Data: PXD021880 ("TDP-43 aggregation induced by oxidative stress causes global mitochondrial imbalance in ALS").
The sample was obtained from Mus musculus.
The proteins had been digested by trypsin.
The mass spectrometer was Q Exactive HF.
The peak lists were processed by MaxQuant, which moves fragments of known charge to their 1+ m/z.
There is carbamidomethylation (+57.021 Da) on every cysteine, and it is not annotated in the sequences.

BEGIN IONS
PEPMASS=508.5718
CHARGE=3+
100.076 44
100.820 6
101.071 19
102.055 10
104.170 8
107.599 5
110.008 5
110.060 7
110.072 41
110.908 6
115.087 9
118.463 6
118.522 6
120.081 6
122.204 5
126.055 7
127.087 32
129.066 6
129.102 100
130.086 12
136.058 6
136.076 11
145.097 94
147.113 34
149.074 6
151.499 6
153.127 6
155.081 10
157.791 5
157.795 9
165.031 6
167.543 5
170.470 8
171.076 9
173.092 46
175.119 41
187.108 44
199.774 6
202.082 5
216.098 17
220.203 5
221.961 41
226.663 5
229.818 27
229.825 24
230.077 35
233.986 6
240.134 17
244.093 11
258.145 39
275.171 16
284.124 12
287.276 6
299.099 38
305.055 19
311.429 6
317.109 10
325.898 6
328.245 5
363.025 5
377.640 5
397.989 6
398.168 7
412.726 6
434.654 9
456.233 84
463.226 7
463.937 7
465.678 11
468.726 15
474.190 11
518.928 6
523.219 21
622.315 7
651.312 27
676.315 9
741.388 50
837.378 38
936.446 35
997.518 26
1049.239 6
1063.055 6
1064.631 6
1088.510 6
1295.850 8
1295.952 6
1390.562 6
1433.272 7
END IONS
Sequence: ATNDSVVADKSCEK
Confidence: 99%
Could also be: n/a
Chemical formula: C60H102N18O26S; Backbone bonds with an ion: 6 of 13; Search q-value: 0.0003; Stretches of unproven order: A1-T2, N3-V6, A8-D9, S11-E13
Peaks accounted for:
  102.06 immonium E
  129.10 y1-H2O
  130.09 y1-NH3
  145.10 a2
  147.11 y1
  155.08 b2-H2O
  173.09 b2
  258.15 y2-H2O
  299.10 int NDS-H2O
  317.11 int NDS
  468.73 y8^2
  523.22 y4
  651.31 y5
  676.32 y12^2
  837.38 y7
  936.45 y8